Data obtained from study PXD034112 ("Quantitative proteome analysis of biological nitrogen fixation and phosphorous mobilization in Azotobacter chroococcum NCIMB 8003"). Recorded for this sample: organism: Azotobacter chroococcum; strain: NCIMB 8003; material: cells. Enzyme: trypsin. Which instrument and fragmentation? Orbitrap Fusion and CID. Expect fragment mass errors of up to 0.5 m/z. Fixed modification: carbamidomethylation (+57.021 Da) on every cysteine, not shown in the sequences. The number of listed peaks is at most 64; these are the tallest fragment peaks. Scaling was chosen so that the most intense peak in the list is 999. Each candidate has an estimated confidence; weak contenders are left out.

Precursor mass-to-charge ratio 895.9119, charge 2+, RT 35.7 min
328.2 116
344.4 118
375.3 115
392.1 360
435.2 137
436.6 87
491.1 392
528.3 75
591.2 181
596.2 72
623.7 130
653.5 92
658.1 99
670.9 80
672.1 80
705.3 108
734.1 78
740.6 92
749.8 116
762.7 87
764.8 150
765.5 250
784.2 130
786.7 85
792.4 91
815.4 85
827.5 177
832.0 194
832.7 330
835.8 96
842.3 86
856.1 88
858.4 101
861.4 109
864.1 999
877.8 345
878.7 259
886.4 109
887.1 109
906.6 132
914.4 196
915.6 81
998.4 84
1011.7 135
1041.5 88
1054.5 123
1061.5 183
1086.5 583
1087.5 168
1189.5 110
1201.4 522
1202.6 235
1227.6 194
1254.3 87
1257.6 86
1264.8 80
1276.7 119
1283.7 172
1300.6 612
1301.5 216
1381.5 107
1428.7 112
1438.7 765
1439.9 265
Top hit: M[Oxidation]DEVVDGDYQNYKAK
Match probability: 0.99
Modified residues: oxidation on M1 | Error: +14.7 ppm | Bond coverage: 6 of 14 | Observed mass: 1789.809 Da
Labelled peaks: 328.2 y3-H2O | 392.1 b3 | 491.1 b4 | 705.3 b6 | 764.8 y13^2 | 887.1 p-H2O^2 | 914.4 y7 | 915.6 y7 iso1 | 1086.5 y9 | 1087.5 y9 iso1 | 1201.4 y10 | 1202.6 y10 iso1 | 1300.6 y11 | 1301.5 y11 iso1